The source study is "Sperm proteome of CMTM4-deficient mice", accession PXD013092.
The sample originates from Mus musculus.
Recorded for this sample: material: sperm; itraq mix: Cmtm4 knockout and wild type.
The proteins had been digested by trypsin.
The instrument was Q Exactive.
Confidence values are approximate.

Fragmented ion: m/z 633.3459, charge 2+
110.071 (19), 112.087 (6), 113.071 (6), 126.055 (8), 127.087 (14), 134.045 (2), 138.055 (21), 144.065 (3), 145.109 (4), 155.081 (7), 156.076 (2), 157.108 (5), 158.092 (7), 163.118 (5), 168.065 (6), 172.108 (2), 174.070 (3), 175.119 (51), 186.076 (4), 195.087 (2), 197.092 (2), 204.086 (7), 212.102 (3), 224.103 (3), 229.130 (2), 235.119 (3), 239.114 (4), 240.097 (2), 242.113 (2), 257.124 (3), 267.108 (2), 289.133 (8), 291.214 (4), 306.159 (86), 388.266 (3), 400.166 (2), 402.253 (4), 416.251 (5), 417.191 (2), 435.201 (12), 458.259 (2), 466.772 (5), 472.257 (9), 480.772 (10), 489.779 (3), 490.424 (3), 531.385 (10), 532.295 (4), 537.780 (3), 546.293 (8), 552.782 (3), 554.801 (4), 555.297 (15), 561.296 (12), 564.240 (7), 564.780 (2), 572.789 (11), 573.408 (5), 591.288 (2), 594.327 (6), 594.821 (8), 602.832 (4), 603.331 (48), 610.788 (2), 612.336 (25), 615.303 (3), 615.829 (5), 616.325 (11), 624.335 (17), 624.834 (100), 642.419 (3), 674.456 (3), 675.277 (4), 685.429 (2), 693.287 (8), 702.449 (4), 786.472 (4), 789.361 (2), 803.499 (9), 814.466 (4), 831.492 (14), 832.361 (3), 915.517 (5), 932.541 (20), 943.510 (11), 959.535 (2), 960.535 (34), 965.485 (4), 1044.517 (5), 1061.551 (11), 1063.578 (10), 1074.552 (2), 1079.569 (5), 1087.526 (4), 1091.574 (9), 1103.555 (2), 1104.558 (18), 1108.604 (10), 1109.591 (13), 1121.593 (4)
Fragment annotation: 175.119 y(1) +R; 306.159 y(2) +M; 435.201 y(3) +E; 564.240 y(4) +E; 693.287 y(5) +E; 573.408 b(2) +(+144.10)-K(+144.10)R; 702.449 b(3) +E; 831.492 b(4) +E; 416.251 b(4)^2+; 960.535 b(5) +E; 480.772 b(5)^2+; 1091.574 b(6) +M; 546.293 b(6)^2+; 157.108 y(1)-18; 158.092 y(1)-17; 289.133 y(2)-17; 417.191 y(3)-18; 675.277 y(5)-18; 832.361 y(6)-17; 685.429 b(3)-17; 814.466 b(4)-17; 943.510 b(5)-17; 472.257 b(5)-17^2+; 1074.552 b(6)-17; 537.780 b(6)-17^2+; 674.456 a(3); 803.499 a(4); 932.541 a(5); 1063.578 a(6); 624.834 precursor-17^2+; 112.087 R-17 immonium; 145.109 intact tag
Suggested sequence: (+144.10)-K(+144.10)REEEMR (0.99)
Precursor mass error: -2.3 ppm | Share of listed intensity explained: 51% | Backbone bonds with an ion: 5 of 6 | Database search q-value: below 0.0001 | From protein: Transmembrane emp24 domain-containing protein 10 (Tmed10, Q9D1D4) | Protein positions: 170-176 | Species: Mus musculus | Residues whose order the peaks leave open: K1-R2